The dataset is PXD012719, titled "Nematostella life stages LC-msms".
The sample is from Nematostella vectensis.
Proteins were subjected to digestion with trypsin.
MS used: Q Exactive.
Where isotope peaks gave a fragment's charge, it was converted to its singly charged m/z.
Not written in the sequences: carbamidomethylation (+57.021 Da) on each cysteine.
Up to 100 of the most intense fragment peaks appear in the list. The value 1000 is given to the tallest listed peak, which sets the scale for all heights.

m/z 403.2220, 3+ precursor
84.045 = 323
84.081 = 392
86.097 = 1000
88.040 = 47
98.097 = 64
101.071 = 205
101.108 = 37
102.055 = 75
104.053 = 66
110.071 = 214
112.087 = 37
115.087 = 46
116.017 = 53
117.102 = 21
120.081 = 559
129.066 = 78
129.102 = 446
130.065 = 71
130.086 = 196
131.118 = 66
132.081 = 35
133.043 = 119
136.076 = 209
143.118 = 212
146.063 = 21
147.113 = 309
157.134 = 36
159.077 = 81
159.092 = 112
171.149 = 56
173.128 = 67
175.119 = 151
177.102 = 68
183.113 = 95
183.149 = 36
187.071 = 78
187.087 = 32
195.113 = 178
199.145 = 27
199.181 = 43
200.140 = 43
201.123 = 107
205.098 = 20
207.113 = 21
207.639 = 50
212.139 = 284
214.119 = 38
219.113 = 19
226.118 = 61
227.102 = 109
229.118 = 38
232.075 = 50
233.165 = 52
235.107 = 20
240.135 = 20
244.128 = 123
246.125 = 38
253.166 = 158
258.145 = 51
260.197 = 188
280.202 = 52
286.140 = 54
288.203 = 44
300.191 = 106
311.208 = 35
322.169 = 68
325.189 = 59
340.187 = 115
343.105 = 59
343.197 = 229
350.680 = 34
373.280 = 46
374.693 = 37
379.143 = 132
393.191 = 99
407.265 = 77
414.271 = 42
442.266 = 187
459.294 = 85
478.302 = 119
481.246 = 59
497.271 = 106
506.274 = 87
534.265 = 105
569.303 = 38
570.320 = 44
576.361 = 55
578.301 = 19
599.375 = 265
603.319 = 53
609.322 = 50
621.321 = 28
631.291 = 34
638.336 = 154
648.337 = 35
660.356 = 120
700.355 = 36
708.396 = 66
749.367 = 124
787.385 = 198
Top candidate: KDVVQCAFIK, confident
Mods: only the fixed ones | Molecular formula: C54H90N14O15S | Calculated mass: 1206.6431 Da | Mass error: +0.9 ppm | Order taken from the database: K1-D2
Matched peaks: 147.113: y1 +K; 260.197: y2 +I; 407.265: y3 +F; 478.302: y4 +A; 638.336: y5 +C; 244.128: b2 +KD; 343.197: b3 +V; 442.266: b4 +V; 570.320: b5 +Q; 129.102: y1-H2O; 130.086: y1-NH3; 749.367: y6-NH3; 226.118: b2-H2O; 227.102: b2-NH3; 325.189: b3-H2O; 101.108: a1; 414.271: a4; 379.143: internal CAF; 84.045: immonium Q-NH3; 84.081: immonium K-NH3; 86.097: immonium L/I; 88.040: immonium D; 101.071: immonium Q; 120.081: immonium F; 133.043: immonium C(cam)